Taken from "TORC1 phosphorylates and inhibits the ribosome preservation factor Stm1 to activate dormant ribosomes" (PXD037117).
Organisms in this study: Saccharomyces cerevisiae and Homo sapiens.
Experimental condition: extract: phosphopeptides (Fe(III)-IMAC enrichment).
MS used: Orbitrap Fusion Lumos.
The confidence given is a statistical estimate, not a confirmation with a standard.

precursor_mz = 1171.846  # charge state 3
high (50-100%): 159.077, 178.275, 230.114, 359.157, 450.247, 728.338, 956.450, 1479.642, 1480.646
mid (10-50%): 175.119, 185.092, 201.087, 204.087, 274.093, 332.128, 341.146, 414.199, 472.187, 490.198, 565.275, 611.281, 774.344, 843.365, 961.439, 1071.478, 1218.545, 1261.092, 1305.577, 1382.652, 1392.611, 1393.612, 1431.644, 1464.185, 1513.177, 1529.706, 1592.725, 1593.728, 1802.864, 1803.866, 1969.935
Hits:
- SAAEMYGSVTEHPS[Phospho]PSPLLSSSFDLDYDFQR (tentative, 40%)
- SAAEMYGSVTEHPSPS[Phospho]PLLSSSFDLDYDFQR (tentative, 40%)
- SAAEMYGS[Phospho]VTEHPSPSPLLSSSFDLDYDFQR (speculative, 15%)
- SAAEMYGSVT[Phospho]EHPSPSPLLSSSFDLDYDFQR (speculative, 5%)
Precursor neutral mass: 3512.516 Da
Fragment assignments (first sequence):
1480.646 → y12 isotope
1479.642 → y12
728.338 → y5
956.450 → y7
450.247 → y3
359.157 → b4
230.114 → b3
159.077 → b2
201.087 → AE internal
1803.866 → y15 isotope
1393.612 → b26²⁺
1392.611 → y11
1305.577 → y10
1071.478 → y8
1593.728 → y28-H3PO4²⁺
1218.545 → y9
1592.725 → y13
843.365 → y6
341.146 → b4-H2O
1802.864 → y15
1969.935 → y17-NH3
332.128 → AEM internal
175.119 → y1
490.198 → b5
472.187 → b5-H2O
185.092 → PS internal
565.275 → y4